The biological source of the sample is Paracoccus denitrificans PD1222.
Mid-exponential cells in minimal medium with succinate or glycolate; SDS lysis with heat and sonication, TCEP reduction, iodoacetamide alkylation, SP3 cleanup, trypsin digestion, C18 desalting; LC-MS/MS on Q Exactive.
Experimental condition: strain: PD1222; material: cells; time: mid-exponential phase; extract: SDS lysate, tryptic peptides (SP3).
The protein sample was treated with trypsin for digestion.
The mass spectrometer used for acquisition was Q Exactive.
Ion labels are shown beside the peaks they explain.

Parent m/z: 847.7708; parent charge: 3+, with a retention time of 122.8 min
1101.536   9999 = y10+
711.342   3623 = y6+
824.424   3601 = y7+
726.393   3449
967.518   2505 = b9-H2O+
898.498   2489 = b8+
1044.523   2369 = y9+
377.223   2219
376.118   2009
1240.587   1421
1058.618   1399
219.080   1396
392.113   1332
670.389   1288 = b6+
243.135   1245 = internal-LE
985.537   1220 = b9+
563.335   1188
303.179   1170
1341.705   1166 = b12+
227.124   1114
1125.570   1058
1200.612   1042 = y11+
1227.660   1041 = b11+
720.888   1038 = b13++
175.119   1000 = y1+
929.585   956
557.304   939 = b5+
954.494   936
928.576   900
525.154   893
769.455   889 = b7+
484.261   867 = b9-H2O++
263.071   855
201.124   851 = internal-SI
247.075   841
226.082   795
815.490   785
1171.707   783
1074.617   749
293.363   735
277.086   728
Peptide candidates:
- RSALEIVESIENVGGYINAYTSR (near certain, 99%)
PTMs: none
Molecular formula: C110H177N31O38
Calculated mass: 2540.2871 Da
Precursor error: +1.4 ppm
Explained intensity: 57%
Bond coverage: 12 of 22
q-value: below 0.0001
Organism: Paracoccus denitrificans
Measured neutral mass: 2540.291 Da